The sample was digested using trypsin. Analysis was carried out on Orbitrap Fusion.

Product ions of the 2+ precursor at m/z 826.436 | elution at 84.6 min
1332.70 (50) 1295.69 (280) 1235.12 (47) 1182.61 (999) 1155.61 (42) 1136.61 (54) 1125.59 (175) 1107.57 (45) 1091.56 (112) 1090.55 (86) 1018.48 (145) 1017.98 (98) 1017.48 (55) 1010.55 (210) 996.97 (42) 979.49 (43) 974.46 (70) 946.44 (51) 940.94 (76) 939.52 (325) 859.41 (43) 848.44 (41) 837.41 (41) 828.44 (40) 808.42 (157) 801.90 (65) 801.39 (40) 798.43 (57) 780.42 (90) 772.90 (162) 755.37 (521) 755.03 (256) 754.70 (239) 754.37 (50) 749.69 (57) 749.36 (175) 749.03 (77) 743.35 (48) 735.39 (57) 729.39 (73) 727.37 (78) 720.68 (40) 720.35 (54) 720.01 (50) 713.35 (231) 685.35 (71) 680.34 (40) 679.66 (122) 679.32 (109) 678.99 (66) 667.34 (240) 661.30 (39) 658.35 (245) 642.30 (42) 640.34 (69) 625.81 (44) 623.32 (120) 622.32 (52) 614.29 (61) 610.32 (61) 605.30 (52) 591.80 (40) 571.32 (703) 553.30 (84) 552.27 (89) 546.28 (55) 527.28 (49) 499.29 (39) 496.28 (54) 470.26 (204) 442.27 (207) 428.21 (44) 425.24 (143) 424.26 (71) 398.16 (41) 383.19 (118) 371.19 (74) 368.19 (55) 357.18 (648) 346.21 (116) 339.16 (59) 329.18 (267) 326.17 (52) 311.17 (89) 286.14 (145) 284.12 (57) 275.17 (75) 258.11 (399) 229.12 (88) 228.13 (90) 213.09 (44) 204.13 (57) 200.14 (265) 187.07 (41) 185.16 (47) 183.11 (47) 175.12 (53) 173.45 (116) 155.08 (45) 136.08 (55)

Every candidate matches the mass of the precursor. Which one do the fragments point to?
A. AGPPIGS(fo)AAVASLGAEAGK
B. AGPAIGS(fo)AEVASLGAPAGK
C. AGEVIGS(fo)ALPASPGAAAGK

The answer is C, AGEVIGS(fo)ALPASPGAAAGK. b and y ions matched: 2 for A, 2 for B and 17 for C.

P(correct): 0.90
Fragment matches: {"y14": 1182.61, "y7": 571.32, "b4": 357.18, "b3": 258.11, "y11": 939.52, "y15": 1295.69, "y4-17": 329.18, "y8": 658.35, "b8": 713.35, "y12": 1010.55, "a5": 442.27, "b5": 470.26, "y13": 1125.59, "b9-18": 808.42, "int. GEV": 286.14, "y4": 346.21, "int. EV": 229.12, "y3": 275.17, "y9": 729.39, "a8": 685.35, "y8-18": 640.34, "b4-18": 339.16, "y2": 204.13, "int. PGAAA": 368.19, "b6": 527.28, "y13-18": 1107.57, "int. PG": 155.08, "b7": 642.30, "int. GE": 187.07}